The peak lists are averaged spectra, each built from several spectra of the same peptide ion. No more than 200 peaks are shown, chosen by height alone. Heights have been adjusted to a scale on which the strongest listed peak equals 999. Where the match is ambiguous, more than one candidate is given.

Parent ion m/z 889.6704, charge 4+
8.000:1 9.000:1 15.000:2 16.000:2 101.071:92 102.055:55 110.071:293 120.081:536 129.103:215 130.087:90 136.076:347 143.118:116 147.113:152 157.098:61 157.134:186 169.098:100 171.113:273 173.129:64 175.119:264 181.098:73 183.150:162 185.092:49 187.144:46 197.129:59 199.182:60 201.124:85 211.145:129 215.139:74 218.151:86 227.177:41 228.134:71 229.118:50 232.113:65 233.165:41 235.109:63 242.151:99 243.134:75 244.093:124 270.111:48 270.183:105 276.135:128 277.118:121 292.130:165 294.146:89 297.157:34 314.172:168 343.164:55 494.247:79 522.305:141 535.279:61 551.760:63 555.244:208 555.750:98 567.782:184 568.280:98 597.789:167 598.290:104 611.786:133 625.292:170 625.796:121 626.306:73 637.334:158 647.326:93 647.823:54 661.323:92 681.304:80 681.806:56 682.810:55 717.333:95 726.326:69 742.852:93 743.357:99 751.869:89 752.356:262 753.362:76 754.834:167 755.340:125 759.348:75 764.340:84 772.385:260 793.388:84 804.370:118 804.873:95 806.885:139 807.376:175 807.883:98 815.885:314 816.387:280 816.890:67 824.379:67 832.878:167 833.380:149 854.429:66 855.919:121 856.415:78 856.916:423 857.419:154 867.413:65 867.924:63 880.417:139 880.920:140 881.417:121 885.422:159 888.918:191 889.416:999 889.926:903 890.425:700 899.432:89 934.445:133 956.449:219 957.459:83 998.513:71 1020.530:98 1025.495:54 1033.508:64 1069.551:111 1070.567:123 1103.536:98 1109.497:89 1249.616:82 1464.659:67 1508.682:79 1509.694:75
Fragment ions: a1+ at 102.06; Imm-H at 110.07; Imm-F at 120.08; Imm-Y at 136.08; y1+ at 175.12; b2+ at 244.09; y4+ at 522.31; b10++ at 535.28; y5+ at 637.33; b6+ at 717.33; y6+ at 752.36; y6+ M+1 at 753.36; b16++ at 854.43; a8+ at 857.42; b24+++ at 867.41; b8+ at 885.42; y7+ at 899.43; y8+ at 956.45; y8+ M+1 at 957.46; b9+ at 998.51; b19-H2O++ at 1025.50; b10+ at 1069.55; b10+ M+1 at 1070.57; y9+ at 1103.54; b28-H2O++ at 1508.68
Interpretation: ENRPGYPAIAISDVSHISC(cam)VGNDFGFN(deam)DIFSR (probable)
Mods: carbamidomethylation on C19 and deamidation on N27
Elemental formula: C156H231N43O51S
Calculated monoisotopic mass: 3554.6525 Da
Bonds covered: 13 of 31
Protein: Phosphoheptose isomerase (gmhA, P63224)

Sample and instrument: The sample comes from Escherichia coli. MS/MS fragmentation: HCD.